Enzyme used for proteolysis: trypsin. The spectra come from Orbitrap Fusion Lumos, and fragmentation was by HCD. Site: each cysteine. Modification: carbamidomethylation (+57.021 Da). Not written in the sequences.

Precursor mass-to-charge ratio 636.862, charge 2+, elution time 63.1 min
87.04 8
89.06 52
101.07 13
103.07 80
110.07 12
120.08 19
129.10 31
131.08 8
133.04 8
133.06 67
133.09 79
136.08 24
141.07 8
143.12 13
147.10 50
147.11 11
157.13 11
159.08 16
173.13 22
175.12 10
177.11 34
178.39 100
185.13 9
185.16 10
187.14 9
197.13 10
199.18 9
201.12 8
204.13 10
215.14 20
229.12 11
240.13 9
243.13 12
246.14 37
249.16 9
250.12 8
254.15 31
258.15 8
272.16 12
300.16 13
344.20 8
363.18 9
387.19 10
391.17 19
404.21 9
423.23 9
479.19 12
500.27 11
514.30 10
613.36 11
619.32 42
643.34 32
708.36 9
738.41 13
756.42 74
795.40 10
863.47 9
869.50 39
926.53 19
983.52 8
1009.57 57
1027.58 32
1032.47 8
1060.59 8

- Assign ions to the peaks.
  101.07: imm(Q)
133.06: y1
229.12: y2-17
240.13: b2-17
246.14: y2
254.15: int(IGT-18)
258.15: int(SLG)
272.16: int(IGT)
300.16: int(LGE)
344.20: b3
387.19: y4-17
404.21: y4
500.27: y5-17
514.30: b5
613.36: y6-17
643.34: b6
738.41: b7-18
756.42: b7
869.50: b8
926.53: b9
1009.57: b10-18
1027.58: b10

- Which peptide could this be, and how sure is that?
  KQSLGELIGTLN (very high, 99%)

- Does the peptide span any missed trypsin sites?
  The sequence shows 1: after K1.